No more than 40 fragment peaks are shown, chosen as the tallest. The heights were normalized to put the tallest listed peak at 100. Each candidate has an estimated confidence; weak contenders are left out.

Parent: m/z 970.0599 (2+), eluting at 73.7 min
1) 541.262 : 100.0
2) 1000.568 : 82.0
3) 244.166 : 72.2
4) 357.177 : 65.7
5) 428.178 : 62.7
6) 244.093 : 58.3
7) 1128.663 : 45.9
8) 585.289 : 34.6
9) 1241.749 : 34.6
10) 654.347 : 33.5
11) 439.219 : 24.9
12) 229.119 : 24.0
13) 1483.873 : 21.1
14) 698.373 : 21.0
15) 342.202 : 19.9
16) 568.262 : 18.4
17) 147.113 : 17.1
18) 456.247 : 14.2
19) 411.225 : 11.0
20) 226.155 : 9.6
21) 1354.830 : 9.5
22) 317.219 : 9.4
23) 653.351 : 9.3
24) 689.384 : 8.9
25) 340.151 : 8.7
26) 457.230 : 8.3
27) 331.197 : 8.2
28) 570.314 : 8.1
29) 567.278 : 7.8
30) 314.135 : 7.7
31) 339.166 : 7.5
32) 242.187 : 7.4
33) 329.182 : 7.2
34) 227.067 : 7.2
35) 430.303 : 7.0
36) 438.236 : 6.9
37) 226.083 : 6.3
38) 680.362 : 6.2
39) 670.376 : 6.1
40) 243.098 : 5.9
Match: QDIVEIIKPTISVTASPK
Confidence in the match: 99%
PTMs: none
Molecular formula: C87H151N21O28
Mass error: +0.8 ppm
Order taken from the database: Q1-D2, P9-I11, S12-A15
Peak annotations: y(10) (1000.568); y(2) (244.166); b(3) (357.177); b(2) (244.093); y(11) (1128.663); b(5) (585.289); y(12) (1241.749); b(4)-NH3 (439.219); internal DI (229.119); y(14) (1483.873); b(6) (698.373); internal IVE (342.202); b(5)-NH3 (568.262); y(1) (147.113); b(4) (456.247); y(2)-H2O (226.155); y(13) (1354.830); y(7) (689.384); b(3)-NH3 (340.151); internal DIVE (457.230); y(3) (331.197); b(5)-H2O (567.278); b(3)-H2O (339.166); internal IK (242.187); a(3) (329.182); b(2)-NH3 (227.067); b(4)-H2O (438.236); b(2)-H2O (226.083); b(6)-H2O (680.362); a(6) (670.376)

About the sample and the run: Enzyme used for proteolysis: trypsin. The experiment used Q Exactive as its mass spectrometer.